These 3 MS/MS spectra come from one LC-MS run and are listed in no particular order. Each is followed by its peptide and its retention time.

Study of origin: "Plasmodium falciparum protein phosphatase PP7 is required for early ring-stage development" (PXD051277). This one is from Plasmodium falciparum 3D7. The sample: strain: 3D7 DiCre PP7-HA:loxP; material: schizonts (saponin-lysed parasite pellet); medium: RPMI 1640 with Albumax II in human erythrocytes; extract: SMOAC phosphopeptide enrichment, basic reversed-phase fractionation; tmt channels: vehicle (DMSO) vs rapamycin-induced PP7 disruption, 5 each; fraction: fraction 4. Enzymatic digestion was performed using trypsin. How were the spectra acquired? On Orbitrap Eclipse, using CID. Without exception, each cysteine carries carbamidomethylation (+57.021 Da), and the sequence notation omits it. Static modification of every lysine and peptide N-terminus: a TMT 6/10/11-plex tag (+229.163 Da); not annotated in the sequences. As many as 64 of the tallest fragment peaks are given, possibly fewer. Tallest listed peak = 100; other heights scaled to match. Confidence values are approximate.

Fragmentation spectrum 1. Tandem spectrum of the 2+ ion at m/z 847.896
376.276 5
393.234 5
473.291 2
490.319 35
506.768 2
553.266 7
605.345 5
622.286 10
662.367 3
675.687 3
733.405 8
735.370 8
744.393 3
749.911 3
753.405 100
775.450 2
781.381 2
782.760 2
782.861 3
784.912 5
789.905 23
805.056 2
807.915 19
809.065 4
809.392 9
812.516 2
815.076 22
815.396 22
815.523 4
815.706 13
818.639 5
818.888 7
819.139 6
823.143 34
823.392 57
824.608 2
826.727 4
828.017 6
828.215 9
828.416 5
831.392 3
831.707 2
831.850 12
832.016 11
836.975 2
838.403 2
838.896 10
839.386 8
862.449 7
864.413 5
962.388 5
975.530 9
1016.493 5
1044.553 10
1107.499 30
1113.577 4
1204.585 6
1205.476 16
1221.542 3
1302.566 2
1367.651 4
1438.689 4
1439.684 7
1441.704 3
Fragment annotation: 376.276: y1; 490.319: y2; 605.345: y3; 733.405: y4; 862.449: y5; 975.530: y6; 1302.566: y8; 393.234: b1; 553.266: b2; 962.388: b5; 1205.476: b7; 473.291: y2-NH3; 1044.553: y7-H3PO4; 1204.585: y8-H3PO4; 622.286: b3-H3PO4; 735.370: b4-H3PO4; 864.413: b5-H3PO4; 1107.499: b7-H3PO4; 1221.542: b8-H3PO4; 838.896: prec-H2O^2; 839.386: prec-NH3^2
Peptide: YCS(ph)IEQDNK
Est. probability: 99%
RT (min): 55.9

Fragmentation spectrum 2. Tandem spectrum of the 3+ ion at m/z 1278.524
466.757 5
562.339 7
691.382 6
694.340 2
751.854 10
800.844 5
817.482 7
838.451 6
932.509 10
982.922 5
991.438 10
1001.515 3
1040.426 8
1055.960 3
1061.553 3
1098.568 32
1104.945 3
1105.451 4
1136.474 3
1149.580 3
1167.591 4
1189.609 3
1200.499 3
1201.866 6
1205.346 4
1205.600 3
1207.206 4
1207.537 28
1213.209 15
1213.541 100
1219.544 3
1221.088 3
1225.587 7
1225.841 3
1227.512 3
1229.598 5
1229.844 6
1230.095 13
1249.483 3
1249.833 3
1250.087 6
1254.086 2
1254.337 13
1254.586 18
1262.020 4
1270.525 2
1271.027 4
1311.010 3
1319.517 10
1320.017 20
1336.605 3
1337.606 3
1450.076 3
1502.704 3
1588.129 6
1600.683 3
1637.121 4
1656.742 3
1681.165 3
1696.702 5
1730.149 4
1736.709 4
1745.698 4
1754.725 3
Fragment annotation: 562.339: y3; 691.382: y4; 838.451: y5; 1001.515: y6; 1098.568: y7; 1336.605: y9; 1754.725: y12; 817.482: b3; 932.509: b4; 466.757: b4^2; 1061.553: b5; 1189.609: b6; 1600.683: b9; 800.844: b9^2; 1040.426: b13^2; 1104.945: b14^2; 1249.483: b16^2; 1167.591: y8-H3PO4; 1656.742: y12-H3PO4; 1736.709: y12-H2O; 694.340: b8-H3PO4^2; 1502.704: b9-H3PO4; 751.854: b9-H3PO4^2; 991.438: b13-H3PO4^2; 1055.960: b14-H3PO4^2; 1200.499: b16-H3PO4^2; 1319.517: b18-H3PO4^2; 1105.451: b14^2 M+1; 1320.017: b18-H3PO4^2 M+1; 1337.606: y9 M+1
Peptide: DKDDEQS(ph)EDSNYDECEAS(ph)PYFEGEK
Est. probability: 98%
RT (min): 91.2

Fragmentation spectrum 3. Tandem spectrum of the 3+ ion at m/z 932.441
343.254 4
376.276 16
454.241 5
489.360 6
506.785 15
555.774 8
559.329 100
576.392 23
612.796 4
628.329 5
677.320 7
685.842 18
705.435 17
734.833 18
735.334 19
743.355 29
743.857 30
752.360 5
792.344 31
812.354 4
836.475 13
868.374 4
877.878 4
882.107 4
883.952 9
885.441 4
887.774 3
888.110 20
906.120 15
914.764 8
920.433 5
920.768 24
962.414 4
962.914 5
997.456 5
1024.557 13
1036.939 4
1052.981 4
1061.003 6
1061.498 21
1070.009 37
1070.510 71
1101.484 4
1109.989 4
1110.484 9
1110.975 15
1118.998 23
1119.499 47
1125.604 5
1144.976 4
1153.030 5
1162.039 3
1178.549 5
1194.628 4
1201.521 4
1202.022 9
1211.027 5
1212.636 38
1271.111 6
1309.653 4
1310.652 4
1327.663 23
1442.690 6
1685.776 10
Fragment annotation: 376.276: y1; 489.360: y2; 576.392: y3; 705.435: y4; 836.475: y5; 1024.557: y7; 1125.604: y8; 1212.636: y9; 1327.663: y10; 1442.690: y11; 1685.776: y13; 1118.998: y17^2; 343.254: b1; 559.329: b3; 555.774: b7^2; 612.796: b8^2; 677.320: b9^2; 734.833: b10^2; 792.344: b11^2; 1194.628: y9-H2O; 1309.653: y10-H2O; 1070.009: y17-H3PO4^2; 1109.989: y17-H2O^2; 506.785: b7-H3PO4^2; 628.329: b9-H3PO4^2; 685.842: b10-H3PO4^2; 743.355: b11-H3PO4^2; 877.878: b13-NH3^2; 1036.939: b16-H2O^2; 1144.976: b18-H2O^2; 1201.521: b19-H2O^2; 735.334: b10^2 M+1; 743.857: b11-H3PO4^2 M+1; 1070.510: y17-H3PO4^2 M+1; 1110.484: y17-H2O^2 M+1; 1119.499: y17^2 M+1; 1202.022: b19-H2O^2 M+1; 1310.652: y10-H2O M+1
Peptide: ITDIRS(ph)DNEDDSTSTMESIK
Est. probability: 99%
RT (min): 84.4